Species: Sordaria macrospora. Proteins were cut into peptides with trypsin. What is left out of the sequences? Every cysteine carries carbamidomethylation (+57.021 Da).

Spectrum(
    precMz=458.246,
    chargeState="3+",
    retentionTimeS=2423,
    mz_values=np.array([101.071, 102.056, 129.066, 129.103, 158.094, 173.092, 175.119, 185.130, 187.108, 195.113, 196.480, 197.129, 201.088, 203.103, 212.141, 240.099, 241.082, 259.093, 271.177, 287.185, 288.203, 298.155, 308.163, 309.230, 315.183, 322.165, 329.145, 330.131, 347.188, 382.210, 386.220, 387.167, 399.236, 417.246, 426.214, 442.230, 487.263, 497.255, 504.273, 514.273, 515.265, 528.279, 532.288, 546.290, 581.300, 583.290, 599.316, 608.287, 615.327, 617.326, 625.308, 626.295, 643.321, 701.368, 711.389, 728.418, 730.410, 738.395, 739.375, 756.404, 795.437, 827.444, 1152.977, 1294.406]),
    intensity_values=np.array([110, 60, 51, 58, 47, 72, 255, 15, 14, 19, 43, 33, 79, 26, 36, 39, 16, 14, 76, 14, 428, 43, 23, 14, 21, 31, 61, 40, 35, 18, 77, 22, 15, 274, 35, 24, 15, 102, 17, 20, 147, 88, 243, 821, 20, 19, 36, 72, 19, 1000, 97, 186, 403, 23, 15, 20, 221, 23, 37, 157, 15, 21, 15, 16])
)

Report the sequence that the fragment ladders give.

The neutral mass of the precursor (m/z 458.246, 3+) is 1371.716 Da.

y-ion series, C-terminus onward, starting at 19.018 (water plus a proton):
y1 175.119: +156.101 = R
y2 288.203: +113.084 = L/I
y3 417.246: +129.043 = E
y4 546.290: +129.044 = E
y5 617.326: +71.036 = A
y6 730.410: +113.084 = L/I
Beyond the last y ion, up to the whole peptide (MH+): 642.31 = a stretch of undetermined residues

The b ions, taken from the N-terminus, build up from a proton (1.007):
b2 315.183: +314.176 = a gap consistent with K + W
b3 386.220: +71.037 = A
b4 515.265: +129.045 = E
b5 643.321: +128.056 = Q
b6 756.404: +113.083 = L/I
b7 827.444: +71.040 = A

These steps get as far as {314.176}AEQLAEELR, leaving the gaps open. Each L may be isoleucine.

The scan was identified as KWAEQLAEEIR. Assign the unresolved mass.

- KW: calculated 314.174, observed 314.176
Whole peptide: calculated 1371.715 Da, measured 1371.716.

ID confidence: almost certain, 99%
Peak identities: 101.071 immonium Q, 102.056 immonium E, 158.094 b2++, 173.092 internal AE-CO, 175.119 y1+, 185.130 internal LA, 201.088 internal AE, 241.082 internal EE-H2O, 259.093 internal EE, 271.177 y2-NH3+, 287.185 a2+, 288.203 y2+, 298.155 b2-NH3+, 315.183 b2+, 322.165 b5++, 329.145 internal AEQ, 330.131 internal AEE, 386.220 b3+, 387.167 internal WAE, 399.236 y3-H2O+, 417.246 y3+, 442.230 internal AEQL, 487.263 a4+, 497.255 b4-H2O+, 515.265 b4+, 528.279 y4-H2O+, 546.290 y4+, 599.316 y5-H2O+, 615.327 a5+, 617.326 y5+, 625.308 b5-H2O+, 626.295 b5-NH3+, 643.321 b5+, 730.410 y6+, 738.395 b6-H2O+, 739.375 b6-NH3+, 756.404 b6+, 827.444 b7+